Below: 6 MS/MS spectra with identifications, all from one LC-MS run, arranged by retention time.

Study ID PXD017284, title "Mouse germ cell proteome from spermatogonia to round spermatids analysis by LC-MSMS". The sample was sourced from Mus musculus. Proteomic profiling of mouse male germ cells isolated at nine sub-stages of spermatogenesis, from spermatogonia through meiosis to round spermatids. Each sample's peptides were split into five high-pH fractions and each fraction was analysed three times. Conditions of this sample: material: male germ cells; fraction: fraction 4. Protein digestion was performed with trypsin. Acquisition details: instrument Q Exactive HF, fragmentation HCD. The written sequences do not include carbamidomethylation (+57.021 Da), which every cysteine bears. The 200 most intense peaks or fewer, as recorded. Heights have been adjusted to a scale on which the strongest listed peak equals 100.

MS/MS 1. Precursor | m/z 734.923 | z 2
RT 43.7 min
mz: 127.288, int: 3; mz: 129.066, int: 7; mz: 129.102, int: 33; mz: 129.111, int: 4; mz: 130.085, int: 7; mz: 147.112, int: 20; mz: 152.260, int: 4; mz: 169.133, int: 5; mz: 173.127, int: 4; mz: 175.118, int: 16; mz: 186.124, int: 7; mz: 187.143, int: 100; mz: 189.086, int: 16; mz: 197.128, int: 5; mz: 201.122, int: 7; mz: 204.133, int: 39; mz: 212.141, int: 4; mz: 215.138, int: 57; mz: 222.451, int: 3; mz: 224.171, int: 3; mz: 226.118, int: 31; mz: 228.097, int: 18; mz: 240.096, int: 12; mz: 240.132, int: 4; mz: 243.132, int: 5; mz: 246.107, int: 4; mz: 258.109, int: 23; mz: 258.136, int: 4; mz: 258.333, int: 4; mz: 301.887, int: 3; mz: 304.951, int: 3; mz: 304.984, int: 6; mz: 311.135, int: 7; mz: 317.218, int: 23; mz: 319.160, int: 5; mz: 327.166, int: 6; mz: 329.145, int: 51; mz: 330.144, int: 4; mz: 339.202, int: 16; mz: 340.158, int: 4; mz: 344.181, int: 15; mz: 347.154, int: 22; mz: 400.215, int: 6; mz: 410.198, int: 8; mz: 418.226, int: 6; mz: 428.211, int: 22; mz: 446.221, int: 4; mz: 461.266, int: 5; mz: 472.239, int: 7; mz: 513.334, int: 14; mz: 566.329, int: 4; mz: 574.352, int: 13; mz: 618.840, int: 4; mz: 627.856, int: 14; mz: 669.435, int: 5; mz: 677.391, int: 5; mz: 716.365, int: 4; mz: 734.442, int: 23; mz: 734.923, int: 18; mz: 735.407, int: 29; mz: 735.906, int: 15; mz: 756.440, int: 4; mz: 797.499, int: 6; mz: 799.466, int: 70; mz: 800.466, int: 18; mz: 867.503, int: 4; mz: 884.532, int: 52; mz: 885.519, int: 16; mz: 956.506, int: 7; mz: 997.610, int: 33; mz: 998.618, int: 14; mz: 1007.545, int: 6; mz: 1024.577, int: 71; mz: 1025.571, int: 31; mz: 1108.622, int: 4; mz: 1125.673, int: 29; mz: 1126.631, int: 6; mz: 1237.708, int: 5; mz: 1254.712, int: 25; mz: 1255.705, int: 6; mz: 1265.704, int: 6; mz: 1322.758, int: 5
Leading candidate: TLEQLSQRPVLGK
Confidence: 0.99
Mods: none | Bond coverage: 10 of 12 | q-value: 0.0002 | Order taken from the database: T1-L2, P9-V10
Fragment matches: y1 147.112, y2 204.133, y3 317.218, y5 513.334, y6 669.435, y7 797.499, y8 884.532, y9 997.610, y10 1125.673, y11 1254.712, y11++ 627.856, b2 215.138, b3 344.181, b4 472.239, b8 956.506, b11 1265.704, b12 1322.758, y1-H2O 129.102, y1-NH3 130.085, y2-H2O 186.124, y8-NH3 867.503, y10-NH3 1108.622, y11-NH3 1237.708, b2-H2O 197.128, a2 187.143, prec++ 734.923, int(LS-CO) 173.127, int(LS) 201.122, int(EQ-H2O) 240.096, int(LE) 243.132, int(EQ) 258.109, y9 iso1 998.618, y11 iso1 1255.705
Further peaks fit a co-eluting peptide: TSGTVPQPQLLNSK, 2+, precursor 735.40. Ions: b2 189.086, b3 246.107, b4 347.154, b5 446.221, y5 574.352, y7 799.466, y9 1024.577

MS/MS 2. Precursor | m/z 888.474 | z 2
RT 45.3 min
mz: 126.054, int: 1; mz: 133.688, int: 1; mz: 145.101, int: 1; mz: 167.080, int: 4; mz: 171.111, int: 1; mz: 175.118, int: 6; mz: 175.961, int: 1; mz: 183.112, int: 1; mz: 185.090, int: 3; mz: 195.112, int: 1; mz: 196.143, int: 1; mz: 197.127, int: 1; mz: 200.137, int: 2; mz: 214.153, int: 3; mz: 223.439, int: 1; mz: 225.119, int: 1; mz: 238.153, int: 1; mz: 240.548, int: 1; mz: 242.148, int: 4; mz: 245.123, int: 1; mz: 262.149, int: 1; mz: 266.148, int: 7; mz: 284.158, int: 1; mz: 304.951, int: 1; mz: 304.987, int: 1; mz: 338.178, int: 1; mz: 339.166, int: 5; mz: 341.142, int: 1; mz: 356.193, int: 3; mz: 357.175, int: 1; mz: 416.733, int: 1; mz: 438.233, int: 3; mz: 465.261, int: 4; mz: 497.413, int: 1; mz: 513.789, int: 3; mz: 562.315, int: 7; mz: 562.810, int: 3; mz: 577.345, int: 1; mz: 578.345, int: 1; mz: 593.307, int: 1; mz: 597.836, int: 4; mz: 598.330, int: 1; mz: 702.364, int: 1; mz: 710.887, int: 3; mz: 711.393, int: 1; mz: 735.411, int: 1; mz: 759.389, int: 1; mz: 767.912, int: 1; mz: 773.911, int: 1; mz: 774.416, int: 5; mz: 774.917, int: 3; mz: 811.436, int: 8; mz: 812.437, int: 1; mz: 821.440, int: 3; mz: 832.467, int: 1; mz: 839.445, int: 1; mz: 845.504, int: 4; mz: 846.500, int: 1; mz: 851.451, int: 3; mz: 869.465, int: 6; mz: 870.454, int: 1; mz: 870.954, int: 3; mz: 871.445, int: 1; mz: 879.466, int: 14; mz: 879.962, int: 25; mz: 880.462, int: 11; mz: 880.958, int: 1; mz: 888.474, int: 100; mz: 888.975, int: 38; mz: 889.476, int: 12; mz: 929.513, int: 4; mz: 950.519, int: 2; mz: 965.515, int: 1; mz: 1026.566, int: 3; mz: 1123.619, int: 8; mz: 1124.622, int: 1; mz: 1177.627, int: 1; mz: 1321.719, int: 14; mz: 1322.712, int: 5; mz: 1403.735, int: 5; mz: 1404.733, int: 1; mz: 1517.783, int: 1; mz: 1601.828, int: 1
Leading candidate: QLNPENIRPGGPAGLSR
Confidence: 0.90
Mods: none | Bond coverage: 6 of 16 | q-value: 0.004 | Order taken from the database: Q1-L2, P4-E5, N6-R8, P9-L15
Fragment matches: y1 175.118, y2 262.149, y9 811.436, y12++ 597.836, y14++ 710.887, y15++ 767.912, b2 242.148, b3 356.193, b8 965.515, b16 1601.828, y2-NH3 245.123, y10-NH3 950.519, y12-NH3 1177.627, y14-NH3 1403.735, y14-NH3++ 702.364, y15-NH3 1517.783, y15-NH3++ 759.389, b2-NH3 225.119, b3-H2O 338.178, b3-NH3 339.166, a2 214.153, prec-H2O++ 879.466, prec-NH3++ 879.962, prec++ 888.474, int(GL) 171.111, int(NPE) 341.142, int(ENI) 357.175, y14++ iso1 711.393, y9 iso1 812.437, prec-NH3++ iso1 880.462, prec-NH3++ iso2 880.958, prec++ iso1 888.975, prec++ iso2 889.476, y14-NH3 iso1 1404.733

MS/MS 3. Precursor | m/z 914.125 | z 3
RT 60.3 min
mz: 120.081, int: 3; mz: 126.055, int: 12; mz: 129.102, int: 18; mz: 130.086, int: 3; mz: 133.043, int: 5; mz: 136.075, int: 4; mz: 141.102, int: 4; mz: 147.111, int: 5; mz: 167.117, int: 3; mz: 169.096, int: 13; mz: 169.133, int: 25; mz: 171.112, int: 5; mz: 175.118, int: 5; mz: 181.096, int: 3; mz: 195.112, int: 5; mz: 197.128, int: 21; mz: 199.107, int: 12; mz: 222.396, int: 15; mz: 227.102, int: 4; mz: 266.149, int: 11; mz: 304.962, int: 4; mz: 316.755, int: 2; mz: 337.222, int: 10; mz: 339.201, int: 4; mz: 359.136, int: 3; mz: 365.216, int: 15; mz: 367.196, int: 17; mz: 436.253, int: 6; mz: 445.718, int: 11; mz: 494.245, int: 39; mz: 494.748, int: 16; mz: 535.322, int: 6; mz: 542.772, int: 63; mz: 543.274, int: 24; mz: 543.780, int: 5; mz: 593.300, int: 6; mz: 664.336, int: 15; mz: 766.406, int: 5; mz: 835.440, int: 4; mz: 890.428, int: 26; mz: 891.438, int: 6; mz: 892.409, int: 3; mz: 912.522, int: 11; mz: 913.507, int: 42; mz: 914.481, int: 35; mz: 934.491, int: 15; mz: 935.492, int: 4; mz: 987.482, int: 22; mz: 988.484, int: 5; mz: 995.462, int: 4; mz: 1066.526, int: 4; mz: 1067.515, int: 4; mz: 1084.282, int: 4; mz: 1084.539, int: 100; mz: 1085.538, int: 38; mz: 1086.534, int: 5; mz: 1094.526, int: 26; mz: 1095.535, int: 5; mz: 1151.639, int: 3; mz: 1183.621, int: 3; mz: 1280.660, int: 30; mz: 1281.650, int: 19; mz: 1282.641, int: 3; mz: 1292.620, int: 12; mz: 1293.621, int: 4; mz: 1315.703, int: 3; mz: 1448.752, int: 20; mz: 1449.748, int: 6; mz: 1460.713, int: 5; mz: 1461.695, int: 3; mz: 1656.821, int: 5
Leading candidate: VPPLQSSGPACPTPAPVPPPEAPSSFR
Confidence: 0.99
Mods: only the fixed ones | Bond coverage: 14 of 26 | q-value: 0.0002 | Order taken from the database: V1-P2, P3-Q5, S6-G8, P9-A10, P12-T13, P14-A15, P20-E21, P23-F26
Fragment matches: y1 175.118, y5 593.300, y6 664.336, y8 890.428, y8++ 445.718, y9 987.482, y9++ 494.245, y10 1084.539, y10++ 542.772, y11 1183.621, y12 1280.660, y14 1448.752, b2 197.128, b5 535.322, b8 766.406, b10 934.491, b11 1094.526, b13 1292.620, b15 1460.713, b17 1656.821, y10-H2O 1066.526, y10-NH3 1067.515, a2 169.133, int(PA-CO) 141.102, int(PP-CO) 167.117, int(PA) 169.096, int(PT-CO) 171.112, int(PT-H2O) 181.096, int(PP) 195.112, int(PT) 199.107, int(PE) 227.102, int(PAP) 266.149, int(PLQ) 339.201, int(CPT) 359.136, int(PAPV) 365.216, int(PTPA) 367.196, int(PPLQ) 436.253, Imm-F 120.081, Imm-C(cam) 133.043, y9++ iso1 494.748, y10++ iso1 543.274, y10++ iso2 543.780, y8 iso1 891.438, b10 iso1 935.492, y9 iso1 988.484, y10 iso1 1085.538, y10 iso2 1086.534, b11 iso1 1095.535, b13 iso1 1293.621, y14 iso1 1449.748

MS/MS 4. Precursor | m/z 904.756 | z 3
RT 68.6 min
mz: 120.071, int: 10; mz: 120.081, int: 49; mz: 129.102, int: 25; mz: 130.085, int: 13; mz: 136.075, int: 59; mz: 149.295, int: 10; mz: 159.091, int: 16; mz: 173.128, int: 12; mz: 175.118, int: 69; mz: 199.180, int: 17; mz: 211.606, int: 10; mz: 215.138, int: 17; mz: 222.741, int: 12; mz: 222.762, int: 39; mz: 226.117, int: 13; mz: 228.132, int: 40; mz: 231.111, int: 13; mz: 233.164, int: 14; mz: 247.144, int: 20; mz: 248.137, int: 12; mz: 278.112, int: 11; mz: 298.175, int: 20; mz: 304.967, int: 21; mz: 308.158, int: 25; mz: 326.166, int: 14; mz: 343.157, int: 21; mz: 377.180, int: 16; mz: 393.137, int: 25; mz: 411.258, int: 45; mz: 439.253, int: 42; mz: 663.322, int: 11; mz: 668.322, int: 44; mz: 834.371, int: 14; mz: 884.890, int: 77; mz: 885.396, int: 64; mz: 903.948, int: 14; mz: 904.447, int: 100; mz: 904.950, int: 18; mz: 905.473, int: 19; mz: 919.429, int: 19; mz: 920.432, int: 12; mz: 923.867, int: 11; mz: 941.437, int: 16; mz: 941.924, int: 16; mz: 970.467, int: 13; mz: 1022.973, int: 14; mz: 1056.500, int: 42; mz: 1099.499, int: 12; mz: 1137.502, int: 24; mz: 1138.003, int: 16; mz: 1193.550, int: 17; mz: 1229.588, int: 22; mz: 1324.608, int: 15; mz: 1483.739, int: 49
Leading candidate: [Gln->pyro-Glu]-QTIINDYITSQQMHHNAASAMAQR
Confidence: 0.99
Mods: cyclisation to pyroglutamate on the N-terminus | Bond coverage: 12 of 23 | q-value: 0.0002 | Order taken from the database: Q1-I3, N5-D6, S10-Q12, N16-A18, S19-Q23
Fragment matches: y1 175.118, y6 663.322, y9 919.429, y10 1056.500, y11 1193.550, y12 1324.608, y15++ 834.371, y16++ 884.890, y17++ 941.437, y18++ 1022.973, y20++ 1137.502, b3 326.166, b4 439.253, b6 668.322, b3-H2O 308.158, a3 298.175, a4 411.258, int(TI) 215.138, int(IN) 228.132, int(IND) 343.157, int(NDY) 393.137, Imm-Y 136.075, y16++ iso1 885.396, y9 iso1 920.432, y20++ iso1 1138.003

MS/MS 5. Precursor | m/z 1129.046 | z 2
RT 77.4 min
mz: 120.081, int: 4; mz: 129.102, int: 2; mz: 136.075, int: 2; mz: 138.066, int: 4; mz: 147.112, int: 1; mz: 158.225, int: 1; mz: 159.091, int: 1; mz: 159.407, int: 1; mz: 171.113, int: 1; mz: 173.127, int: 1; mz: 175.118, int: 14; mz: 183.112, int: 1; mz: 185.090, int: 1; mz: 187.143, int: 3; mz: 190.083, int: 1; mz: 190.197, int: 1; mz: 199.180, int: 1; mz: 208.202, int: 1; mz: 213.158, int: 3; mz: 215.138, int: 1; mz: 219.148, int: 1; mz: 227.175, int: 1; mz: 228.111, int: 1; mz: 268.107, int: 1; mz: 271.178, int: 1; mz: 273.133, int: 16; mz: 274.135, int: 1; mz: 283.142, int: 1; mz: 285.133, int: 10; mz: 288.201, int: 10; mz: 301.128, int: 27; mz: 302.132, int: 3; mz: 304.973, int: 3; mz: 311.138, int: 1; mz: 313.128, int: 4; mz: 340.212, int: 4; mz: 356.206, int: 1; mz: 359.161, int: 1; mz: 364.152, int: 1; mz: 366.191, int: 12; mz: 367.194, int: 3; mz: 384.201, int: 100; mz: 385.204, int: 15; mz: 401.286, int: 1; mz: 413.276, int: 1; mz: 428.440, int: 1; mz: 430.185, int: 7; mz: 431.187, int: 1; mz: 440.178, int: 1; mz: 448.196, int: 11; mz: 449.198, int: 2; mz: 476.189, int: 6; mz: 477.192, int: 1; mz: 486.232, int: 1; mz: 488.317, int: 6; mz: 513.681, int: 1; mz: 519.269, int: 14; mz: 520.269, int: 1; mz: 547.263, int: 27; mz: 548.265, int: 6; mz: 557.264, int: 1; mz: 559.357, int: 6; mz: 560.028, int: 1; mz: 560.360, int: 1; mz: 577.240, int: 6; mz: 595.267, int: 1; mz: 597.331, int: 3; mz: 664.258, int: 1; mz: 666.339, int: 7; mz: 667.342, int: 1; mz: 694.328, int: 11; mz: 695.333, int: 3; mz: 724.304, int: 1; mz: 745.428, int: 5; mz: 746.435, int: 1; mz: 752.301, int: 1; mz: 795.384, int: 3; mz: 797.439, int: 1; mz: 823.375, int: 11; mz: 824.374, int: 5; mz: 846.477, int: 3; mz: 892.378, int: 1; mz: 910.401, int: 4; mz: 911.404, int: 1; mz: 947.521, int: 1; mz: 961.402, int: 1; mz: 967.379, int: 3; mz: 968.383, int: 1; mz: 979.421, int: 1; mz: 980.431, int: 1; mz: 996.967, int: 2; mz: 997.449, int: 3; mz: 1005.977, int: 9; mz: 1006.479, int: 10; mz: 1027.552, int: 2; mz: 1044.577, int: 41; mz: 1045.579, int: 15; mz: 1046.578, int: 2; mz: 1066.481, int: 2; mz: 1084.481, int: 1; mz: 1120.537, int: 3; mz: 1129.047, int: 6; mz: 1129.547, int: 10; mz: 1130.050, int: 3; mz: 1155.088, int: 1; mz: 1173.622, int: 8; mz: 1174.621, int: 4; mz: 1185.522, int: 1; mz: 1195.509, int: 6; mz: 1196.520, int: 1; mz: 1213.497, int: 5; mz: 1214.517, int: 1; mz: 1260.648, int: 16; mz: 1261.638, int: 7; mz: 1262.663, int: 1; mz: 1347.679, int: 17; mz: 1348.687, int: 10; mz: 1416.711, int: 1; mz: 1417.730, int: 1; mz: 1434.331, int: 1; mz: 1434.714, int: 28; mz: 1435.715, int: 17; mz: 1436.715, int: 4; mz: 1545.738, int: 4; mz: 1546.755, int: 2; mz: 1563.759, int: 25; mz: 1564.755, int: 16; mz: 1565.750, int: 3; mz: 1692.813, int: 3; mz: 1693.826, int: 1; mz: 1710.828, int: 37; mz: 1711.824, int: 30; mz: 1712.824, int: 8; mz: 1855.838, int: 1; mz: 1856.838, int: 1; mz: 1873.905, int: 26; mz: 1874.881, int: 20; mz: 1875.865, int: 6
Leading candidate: VFHYFESSSEPTTWASIIR
Confidence: 0.99
Mods: none | Bond coverage: 17 of 18 | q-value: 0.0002 | Order taken from the database: V1-F2
Fragment matches: y1 175.118, y2 288.201, y3 401.286, y4 488.317, y5 559.357, y6 745.428, y7 846.477, y8 947.521, y9 1044.577, y10 1173.622, y11 1260.648, y12 1347.679, y13 1434.714, y14 1563.759, y15 1710.828, y16 1873.905, y17++ 1005.977, b3 384.201, b4 547.263, b5 694.328, b6 823.375, b7 910.401, b8 997.449, b9 1084.481, b10 1213.497, y2-NH3 271.178, y9-NH3 1027.552, y13-H2O 1416.711, y14-H2O 1545.738, y15-H2O 1692.813, y17-H2O++ 996.967, b3-H2O 366.191, b8-H2O 979.421, b10-H2O 1195.509, a2 219.148, a3 356.206, a4 519.269, a5 666.339, a10 1185.522, prec-NH3++ 1120.537, prec++ 1129.047, int(II-CO) 199.180, int(II) 227.175, int(HY-CO) 273.133, int(YF-CO) 283.142, int(FH) 285.133, int(HY) 301.128, int(YF) 311.138, int(YFE) 440.178, int(FHY) 448.196, int(PTTW) 486.232, int(HYFE) 577.240, int(FHYF) 595.267, Imm-F 120.081, Imm-Y 136.075, Imm-W 159.091, int(HY-CO) iso1 274.135, int(HY) iso1 302.132, b3-H2O iso1 367.194, b3 iso1 385.204, int(FHY) iso1 449.198, a4 iso1 520.269, b4 iso1 548.265, y5 iso1 560.360, a5 iso1 667.342, b5 iso1 695.333, y6 iso1 746.435, b6 iso1 824.374, b7 iso1 911.404, b8-H2O iso1 980.431, y17++ iso1 1006.479, y9 iso1 1045.579, y9 iso2 1046.578, prec++ iso1 1129.547, prec++ iso2 1130.050, y10 iso1 1174.621, b10-H2O iso1 1196.520, y12 iso1 1348.687, y13 iso1 1435.715, y13 iso2 1436.715, y14 iso1 1564.755, y14 iso2 1565.750, y15-H2O iso1 1693.826, y15 iso1 1711.824, y15 iso2 1712.824

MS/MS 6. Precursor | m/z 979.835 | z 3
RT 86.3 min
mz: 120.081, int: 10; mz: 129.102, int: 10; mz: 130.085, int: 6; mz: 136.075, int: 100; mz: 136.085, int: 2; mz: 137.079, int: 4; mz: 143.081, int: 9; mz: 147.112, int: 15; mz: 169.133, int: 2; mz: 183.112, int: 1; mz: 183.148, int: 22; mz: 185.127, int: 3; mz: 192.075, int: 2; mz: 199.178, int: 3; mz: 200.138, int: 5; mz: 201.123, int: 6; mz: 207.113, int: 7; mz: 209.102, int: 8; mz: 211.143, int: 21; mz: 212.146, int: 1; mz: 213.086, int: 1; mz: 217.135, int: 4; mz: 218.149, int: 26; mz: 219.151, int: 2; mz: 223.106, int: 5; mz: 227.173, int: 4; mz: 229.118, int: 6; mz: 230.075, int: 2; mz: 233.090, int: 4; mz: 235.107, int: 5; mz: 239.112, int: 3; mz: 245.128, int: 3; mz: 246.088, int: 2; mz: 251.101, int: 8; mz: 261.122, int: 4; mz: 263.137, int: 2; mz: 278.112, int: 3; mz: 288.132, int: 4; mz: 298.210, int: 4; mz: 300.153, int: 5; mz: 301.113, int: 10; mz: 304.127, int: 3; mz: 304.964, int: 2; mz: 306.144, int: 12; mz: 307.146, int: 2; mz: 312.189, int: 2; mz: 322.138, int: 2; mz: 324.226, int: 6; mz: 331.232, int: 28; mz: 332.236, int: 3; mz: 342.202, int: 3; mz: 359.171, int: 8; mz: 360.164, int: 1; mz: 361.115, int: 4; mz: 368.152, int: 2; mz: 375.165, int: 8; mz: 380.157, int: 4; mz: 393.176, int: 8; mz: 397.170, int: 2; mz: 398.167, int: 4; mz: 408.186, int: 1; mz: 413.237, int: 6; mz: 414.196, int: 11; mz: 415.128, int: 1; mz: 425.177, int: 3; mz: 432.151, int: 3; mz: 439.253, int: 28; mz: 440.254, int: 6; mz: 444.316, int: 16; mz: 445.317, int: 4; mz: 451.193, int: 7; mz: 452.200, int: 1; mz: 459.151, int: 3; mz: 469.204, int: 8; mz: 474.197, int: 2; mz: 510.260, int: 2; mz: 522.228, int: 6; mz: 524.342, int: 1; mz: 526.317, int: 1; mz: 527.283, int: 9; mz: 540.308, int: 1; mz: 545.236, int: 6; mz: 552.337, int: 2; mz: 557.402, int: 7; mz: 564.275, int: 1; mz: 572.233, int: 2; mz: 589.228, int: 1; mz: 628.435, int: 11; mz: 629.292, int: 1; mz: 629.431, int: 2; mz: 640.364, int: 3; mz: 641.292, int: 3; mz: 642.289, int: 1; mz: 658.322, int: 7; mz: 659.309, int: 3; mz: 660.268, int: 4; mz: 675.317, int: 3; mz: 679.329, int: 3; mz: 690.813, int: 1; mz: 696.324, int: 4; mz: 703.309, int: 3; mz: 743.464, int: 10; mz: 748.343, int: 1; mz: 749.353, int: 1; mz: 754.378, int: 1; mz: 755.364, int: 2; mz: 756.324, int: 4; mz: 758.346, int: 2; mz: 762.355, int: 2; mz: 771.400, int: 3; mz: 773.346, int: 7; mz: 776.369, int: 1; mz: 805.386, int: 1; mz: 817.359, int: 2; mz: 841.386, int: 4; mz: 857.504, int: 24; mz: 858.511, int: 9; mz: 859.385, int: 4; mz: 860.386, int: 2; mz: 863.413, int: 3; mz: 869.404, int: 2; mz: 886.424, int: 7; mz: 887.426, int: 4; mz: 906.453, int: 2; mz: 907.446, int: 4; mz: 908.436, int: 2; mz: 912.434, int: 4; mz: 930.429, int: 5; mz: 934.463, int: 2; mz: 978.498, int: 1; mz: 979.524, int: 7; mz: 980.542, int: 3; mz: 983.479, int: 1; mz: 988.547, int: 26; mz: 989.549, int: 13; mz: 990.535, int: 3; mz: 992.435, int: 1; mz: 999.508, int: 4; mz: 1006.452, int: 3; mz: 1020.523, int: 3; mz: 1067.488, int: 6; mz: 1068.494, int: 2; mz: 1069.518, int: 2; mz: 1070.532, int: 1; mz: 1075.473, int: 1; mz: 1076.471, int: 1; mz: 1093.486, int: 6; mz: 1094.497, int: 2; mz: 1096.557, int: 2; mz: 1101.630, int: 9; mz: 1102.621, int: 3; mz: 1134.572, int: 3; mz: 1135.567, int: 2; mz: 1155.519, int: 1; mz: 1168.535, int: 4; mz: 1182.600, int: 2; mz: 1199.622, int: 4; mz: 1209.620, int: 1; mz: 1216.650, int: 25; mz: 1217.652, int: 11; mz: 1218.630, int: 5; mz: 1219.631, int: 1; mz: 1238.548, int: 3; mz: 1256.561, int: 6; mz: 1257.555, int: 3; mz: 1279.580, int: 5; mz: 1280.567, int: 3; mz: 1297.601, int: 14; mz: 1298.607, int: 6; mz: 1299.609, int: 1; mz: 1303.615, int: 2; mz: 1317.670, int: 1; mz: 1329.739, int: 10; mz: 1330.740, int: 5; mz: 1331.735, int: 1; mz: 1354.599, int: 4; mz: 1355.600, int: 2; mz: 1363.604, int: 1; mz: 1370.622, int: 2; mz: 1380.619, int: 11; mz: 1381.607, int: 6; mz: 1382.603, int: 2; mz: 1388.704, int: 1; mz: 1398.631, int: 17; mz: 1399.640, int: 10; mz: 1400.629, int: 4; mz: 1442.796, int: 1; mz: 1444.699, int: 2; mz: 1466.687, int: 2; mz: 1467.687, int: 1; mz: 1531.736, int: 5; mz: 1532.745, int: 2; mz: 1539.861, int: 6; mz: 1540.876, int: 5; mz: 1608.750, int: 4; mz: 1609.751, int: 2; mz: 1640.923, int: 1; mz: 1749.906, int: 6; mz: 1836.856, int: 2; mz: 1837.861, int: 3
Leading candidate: AAYSFYNIHTETPLLDLMNDALIIAK
Confidence: 0.99
Mods: none | Bond coverage: 24 of 25 | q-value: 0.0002 | Order taken from the database: none
Fragment matches: y1 147.112, y2 218.149, y3 331.232, y4 444.316, y5 557.402, y6 628.435, y7 743.464, y8 857.504, y9 988.547, y10 1101.630, y11 1216.650, y12 1329.739, y14 1539.861, y15 1640.923, y21++ 1199.622, b2 143.081, b3 306.144, b4 393.176, b6 703.309, b7 817.359, b8 930.429, b9 1067.488, b10 1168.535, b12 1398.631, b13++ 748.343, b14 1608.750, b16 1836.856, b20++ 1155.519, y1-H2O 129.102, y1-NH3 130.085, y2-H2O 200.138, y2-NH3 201.123, b3-H2O 288.132, b4-H2O 375.165, b5-H2O 522.228, b8-H2O 912.434, b11-H2O 1279.580, b11-NH3 1280.567, b12-H2O 1380.619, b12-H2O++ 690.813, a12 1370.622, int(PL-CO) 183.148, int(AL) 185.127, int(LL-CO) 199.178, int(AY-CO) 207.113, int(PL) 211.143, int(YS-CO) 223.106, int(LL) 227.173, int(LD) 229.118, int(ND) 230.075, int(YS-H2O) 233.090, int(AY) 235.107, int(HT) 239.112, int(MN) 246.088, int(YS) 251.101, int(YN) 278.112, int(ALI) 298.210, int(DAL) 300.153, int(NDA) 301.113, int(AYS-H2O) 304.127, int(TPL) 312.189, int(AYS) 322.138, int(PLL) 324.226, int(LLD) 342.202, int(LMN) 359.171, int(MND) 361.115, int(HTE) 368.152, int(YSF-H2O) 380.157, int(YSF) 398.167, int(DALI) 413.237, int(NDAL) 414.196, int(FYN) 425.177, int(MNDA) 432.151, int(PLLD) 439.253, int(AYSF) 469.204, int(DLMN) 474.197, int(PLLDL) 552.337, Imm-F 120.081, Imm-Y 136.075, Imm-Y iso1 137.079, int(PL) iso1 212.146, y2 iso1 219.151, b3 iso1 307.146, y3 iso1 332.236, int(PLLD) iso1 440.254, y4 iso1 445.317, y8 iso1 858.511, y9 iso1 989.549, b9 iso1 1068.494, y11 iso1 1217.652, y12 iso1 1330.740, y12 iso2 1331.735, b12 iso1 1399.640, y14 iso1 1540.876, b14 iso1 1609.751, b16 iso1 1837.861